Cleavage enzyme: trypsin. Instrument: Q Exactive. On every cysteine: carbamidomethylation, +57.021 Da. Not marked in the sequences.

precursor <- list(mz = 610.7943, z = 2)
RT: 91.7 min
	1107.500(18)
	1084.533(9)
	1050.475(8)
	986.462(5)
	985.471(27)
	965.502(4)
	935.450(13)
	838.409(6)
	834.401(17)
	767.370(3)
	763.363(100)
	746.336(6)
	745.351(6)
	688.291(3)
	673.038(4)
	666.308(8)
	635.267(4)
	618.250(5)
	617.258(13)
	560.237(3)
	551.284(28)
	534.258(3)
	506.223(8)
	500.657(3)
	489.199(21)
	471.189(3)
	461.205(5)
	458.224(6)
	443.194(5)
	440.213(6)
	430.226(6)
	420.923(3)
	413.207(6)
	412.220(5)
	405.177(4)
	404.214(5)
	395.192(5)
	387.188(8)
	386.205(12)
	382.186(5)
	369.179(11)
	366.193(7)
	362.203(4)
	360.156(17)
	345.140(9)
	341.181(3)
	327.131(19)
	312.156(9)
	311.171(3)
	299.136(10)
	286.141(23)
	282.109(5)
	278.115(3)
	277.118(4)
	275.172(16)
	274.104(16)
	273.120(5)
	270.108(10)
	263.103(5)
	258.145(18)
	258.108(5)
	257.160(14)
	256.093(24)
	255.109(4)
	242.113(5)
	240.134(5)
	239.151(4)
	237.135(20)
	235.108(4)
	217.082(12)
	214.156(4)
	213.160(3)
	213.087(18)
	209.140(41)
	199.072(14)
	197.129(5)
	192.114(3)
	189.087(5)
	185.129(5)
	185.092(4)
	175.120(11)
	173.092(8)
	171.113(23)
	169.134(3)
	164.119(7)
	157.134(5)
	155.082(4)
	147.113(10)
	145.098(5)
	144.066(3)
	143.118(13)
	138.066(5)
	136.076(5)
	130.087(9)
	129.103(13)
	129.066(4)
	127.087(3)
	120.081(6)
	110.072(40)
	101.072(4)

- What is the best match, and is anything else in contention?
  #1 LGDTAPDFEQK [0.99]

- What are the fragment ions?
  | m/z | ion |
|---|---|
| 763.363 | y6 |
| 551.284 | y4 |
| 256.093 | internal-GDT-H2O |
| 286.141 | b3 |
| 171.113 | b2 |
| 489.199 | internal-PDFE |
| 258.145 | a3 |
| 1107.500 | y10 |
| 834.401 | y7 |
| 360.156 | internal-PDF |
| 275.172 | y2 |
| 274.104 | internal-GDT |
| 257.160 | y2-H2O |
| 143.118 | a2 |
| 129.103 | y1-H2O |
| 617.258 | internal-PDFEQ |
| 935.450 | y8 |
| 386.205 | y3-H2O |
| 369.179 | b4-H2O |
| 147.113 | y1 |
| 130.087 | y1-NH3 |
| 345.140 | internal-GDTA |
| 666.308 | y5 |
| 1050.475 | y9 |
| 387.188 | b4 |
| 458.224 | b5 |
| 440.213 | b5-H2O |
| 745.351 | y6-H2O |
| 120.081 | immonium F |
| 746.336 | y6-NH3 |
| 382.186 | y6²⁺ |
| 404.214 | y3 |
| 101.072 | immonium Q |
| 405.177 | internal-FEQ |
| 534.258 | y4-NH3 |

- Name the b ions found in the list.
  b2, b3, b4 and b5.

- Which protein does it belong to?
  Redoxin (L490_3308, A0ABR4RAP8), residues 6 to 16.